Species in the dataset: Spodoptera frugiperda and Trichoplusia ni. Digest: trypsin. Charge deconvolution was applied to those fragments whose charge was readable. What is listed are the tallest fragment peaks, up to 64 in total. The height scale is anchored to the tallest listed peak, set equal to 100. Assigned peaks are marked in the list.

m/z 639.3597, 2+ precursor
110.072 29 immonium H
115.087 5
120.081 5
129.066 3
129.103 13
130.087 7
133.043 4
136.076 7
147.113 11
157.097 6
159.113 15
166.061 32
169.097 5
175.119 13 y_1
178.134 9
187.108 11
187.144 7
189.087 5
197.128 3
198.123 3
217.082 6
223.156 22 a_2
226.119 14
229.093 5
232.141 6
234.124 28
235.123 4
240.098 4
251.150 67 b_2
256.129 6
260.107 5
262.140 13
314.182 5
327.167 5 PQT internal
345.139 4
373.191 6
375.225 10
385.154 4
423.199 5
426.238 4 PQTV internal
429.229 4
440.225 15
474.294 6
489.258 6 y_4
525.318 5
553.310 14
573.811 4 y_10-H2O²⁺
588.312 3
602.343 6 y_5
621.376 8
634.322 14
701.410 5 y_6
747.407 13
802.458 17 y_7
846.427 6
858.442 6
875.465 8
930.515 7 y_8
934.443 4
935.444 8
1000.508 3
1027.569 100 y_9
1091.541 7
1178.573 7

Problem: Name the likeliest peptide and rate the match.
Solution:
1. LHPQTVIAGWR: 99%